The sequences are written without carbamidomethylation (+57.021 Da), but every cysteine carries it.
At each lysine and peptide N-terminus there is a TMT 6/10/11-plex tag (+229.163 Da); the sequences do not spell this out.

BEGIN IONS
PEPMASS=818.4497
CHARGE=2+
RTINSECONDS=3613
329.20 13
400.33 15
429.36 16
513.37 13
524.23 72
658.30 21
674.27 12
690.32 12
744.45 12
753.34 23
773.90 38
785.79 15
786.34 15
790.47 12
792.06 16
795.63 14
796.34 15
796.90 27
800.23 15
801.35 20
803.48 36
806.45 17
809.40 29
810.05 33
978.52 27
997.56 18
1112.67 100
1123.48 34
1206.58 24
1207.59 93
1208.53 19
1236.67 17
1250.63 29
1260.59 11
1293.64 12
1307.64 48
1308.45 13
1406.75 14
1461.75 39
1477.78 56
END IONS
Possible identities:
1. VAIGNSILDAYDR | 0.99
Molecular formula: C69[13C]4H119N18[15N]O23 | Calculated monoisotopic mass: 1634.8831 Da | Precursor error: +1.1 ppm | Share of listed intensity explained: 41% | Bond coverage: 6 of 12 | Species: Escherichia coli | Termini: one end was not made by the enzyme | Stretches of unproven order: G4-L8, A10-D12
Peak annotations: 1112.67 b9 | 524.23 y4 | 1307.64 y12 | 1461.75 b12 | 1123.48 y10 | 809.40 parent-18^2 | 753.34 b6-18 | 997.56 b8 | 1236.67 y11 | 400.33 b2 | 329.20 b1 | 1308.45 y12 iso1 | 513.37 b3

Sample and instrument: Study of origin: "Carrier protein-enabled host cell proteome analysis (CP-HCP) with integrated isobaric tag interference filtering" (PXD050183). The specimen is from Escherichia coli. Conditions of this sample: strain: DH5-alpha; material: cell lysate digest; medium: LB broth. enzyme=trypsin. MS instrument: Orbitrap Fusion | fragmentation: CID. Fragments were measured at unit resolution, so match them within 0.5 m/z.